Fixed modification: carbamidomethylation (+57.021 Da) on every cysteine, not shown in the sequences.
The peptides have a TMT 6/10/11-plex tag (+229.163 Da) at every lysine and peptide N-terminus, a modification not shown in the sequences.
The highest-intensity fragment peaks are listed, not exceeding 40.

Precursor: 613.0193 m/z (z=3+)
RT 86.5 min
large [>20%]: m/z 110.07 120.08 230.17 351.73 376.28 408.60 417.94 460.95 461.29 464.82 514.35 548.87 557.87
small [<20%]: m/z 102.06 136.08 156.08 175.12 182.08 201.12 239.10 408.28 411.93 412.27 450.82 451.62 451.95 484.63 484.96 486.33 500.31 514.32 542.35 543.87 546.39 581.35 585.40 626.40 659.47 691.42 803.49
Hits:
#1 KDIIVSHEAFGY [0.99]
Modified residues: only the fixed ones
Formula: C80[13C]8H135N17[15N]2O23
Theoretical neutral mass: 1836.0187 Da
Intensity explained: 60%
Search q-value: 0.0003
Protein match: Periplasmic solute binding protein (Dhaf_0042, B8FY06)
Protein positions: 222-233
Taxon: Desulfitobacterium hafniense
Peptide ends: one end was not made by the enzyme
Order taken from the database: K1-D2, E8-F10
Interpreted peaks: 102.06: immonium E, 110.07: immonium H, 120.08: immonium F, 136.08: immonium Y, 182.08: y1, 230.17: intact tag, 239.10: y2, 351.73: b2++, 408.28: b3++, 464.82: b4++, 514.35: b5++, 548.87: b6-H2O++, 557.87: b6++, 626.40: b7++

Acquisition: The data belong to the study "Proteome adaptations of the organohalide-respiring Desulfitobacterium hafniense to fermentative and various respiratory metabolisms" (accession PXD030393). Organism: Desulfitobacterium hafniense DCB-2. Sample conditions: strain: DCB-2; material: cells; extract: OFF-Gel peptide fraction; fraction: 05. Digested with trypsin. Peptides were fragmented with HCD and the spectra were recorded on Orbitrap Fusion Lumos.